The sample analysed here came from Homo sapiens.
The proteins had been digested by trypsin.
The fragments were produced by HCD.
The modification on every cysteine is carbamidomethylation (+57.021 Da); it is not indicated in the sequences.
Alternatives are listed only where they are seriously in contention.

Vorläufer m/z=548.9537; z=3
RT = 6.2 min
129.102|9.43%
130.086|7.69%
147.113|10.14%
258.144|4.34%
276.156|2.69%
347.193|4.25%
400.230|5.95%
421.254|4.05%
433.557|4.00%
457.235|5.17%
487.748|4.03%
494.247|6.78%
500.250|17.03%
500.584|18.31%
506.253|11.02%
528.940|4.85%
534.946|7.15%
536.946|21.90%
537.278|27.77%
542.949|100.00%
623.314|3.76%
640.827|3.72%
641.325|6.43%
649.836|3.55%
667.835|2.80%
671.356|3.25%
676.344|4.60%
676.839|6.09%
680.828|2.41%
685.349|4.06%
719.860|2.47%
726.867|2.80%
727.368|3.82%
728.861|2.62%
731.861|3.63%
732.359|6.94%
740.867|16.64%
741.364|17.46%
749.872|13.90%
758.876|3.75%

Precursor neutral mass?
Taking the proton mass 1.00728 off the m/z and then multiplying by 3 gives 1643.839 Da.

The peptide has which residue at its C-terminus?
Lysine [K].

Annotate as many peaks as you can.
{"y1+": 147.113, "y2+": 276.156, "y3+": 347.193, "y8++": 487.748, "y10++": 623.314, "y11++": 680.828, "y12++": 758.876, "y12+++": 506.253, "b3+": 400.230, "b5+": 671.356, "b10++": 649.836, "b11++": 685.349, "b12++": 749.872, "y1-H2O+": 129.102, "y1-NH3+": 130.086, "y2-H2O+": 258.144, "b10-H2O++": 640.827, "b10-NH3++": 641.325, "b11-H2O++": 676.344, "b11-NH3++": 676.839, "b12-H2O++": 740.867, "b12-NH3++": 741.364, "precursor-H2O+++": 542.949, "DRVE internal": 500.250}

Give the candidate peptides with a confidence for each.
{"KRDRDRVENEAEK": "99%"}